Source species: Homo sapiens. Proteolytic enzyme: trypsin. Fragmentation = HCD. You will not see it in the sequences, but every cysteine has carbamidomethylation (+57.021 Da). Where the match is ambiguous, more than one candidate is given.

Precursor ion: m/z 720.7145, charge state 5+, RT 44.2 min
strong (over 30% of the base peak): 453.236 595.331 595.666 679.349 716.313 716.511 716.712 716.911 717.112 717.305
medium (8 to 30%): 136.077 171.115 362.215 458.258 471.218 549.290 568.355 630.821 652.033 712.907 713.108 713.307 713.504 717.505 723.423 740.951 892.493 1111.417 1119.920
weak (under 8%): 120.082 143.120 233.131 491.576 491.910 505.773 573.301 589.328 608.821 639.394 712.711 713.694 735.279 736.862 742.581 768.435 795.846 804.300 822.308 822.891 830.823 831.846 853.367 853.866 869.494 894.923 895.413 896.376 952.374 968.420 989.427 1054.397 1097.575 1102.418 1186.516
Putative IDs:
#1 [Acetyl]-QGSGSSQPMEVQEGYGFGSGDDPYSSAEPHVSGVK - weak, 60%
Precursor neutral mass: 3598.536 Da
Peak annotations:
723.423 → y7
362.215 → y7^2
505.773 → y10^2
1097.575 → y11
549.290 → y11^2
630.821 → y12^2
679.349 → y13^2
453.236 → y13^3
736.862 → y14^2
491.576 → y14^3
822.891 → y16^2
894.923 → y18^2
120.082 → imm(F)
136.077 → imm(Y)
491.910 → y14^3 M+1